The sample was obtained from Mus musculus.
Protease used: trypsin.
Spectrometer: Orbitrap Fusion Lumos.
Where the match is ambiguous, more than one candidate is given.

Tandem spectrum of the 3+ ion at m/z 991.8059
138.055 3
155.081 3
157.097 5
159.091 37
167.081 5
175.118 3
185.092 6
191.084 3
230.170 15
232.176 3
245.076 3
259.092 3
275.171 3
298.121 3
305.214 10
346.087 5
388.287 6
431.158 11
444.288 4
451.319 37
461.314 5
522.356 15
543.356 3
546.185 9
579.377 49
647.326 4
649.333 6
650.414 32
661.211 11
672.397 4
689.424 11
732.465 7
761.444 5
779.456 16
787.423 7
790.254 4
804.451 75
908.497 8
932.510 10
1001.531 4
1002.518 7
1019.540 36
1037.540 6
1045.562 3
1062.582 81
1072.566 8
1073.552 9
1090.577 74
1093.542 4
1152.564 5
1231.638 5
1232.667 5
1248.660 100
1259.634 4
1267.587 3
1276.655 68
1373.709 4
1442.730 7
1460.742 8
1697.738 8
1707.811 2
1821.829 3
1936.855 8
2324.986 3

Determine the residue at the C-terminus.
It is lysine (K).

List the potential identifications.
(tmtpro)-RVEDQSAWPSMDDDEEEAGAK(tmtpro)
Confidence: 99%
Close rivals: none

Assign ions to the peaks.
ion	m/z
internal PS-28	157.097
Imm-W	159.091
internal PS-18	167.081
internal PS	185.092
internal ED	245.076
internal EE	259.092
cleaved tag	305.214
internal DDD	346.087
internal PSMD	431.158
y1	451.319
b1	461.314
y2	522.356
b2-17	543.356
internal PSMDD	546.185
y3	579.377
y4	650.414
internal PSMDDD	661.211
b3-17	672.397
b3	689.424
y5-18	761.444
y5	779.456
b4-17	787.423
b4	804.451
y6	908.497
b5	932.510
b6-18	1001.531
b6-17	1002.518
b6	1019.540
y7	1037.540
a7	1062.582
b7-18	1072.566
b7-17	1073.552
b7	1090.577
y8	1152.564
a8	1248.660
b8-17	1259.634
y9	1267.587
b8	1276.655
b9	1373.709
b10-18	1442.730
b10	1460.742
y13	1697.738
b13	1821.829
b14	1936.855

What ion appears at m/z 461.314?
What appears at m/z 461.314 is b1, namely the first residue (R), charge 1+.

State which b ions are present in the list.
b1, b3, b4, b5, b6, b7, b8, b9, b10, b13 and b14.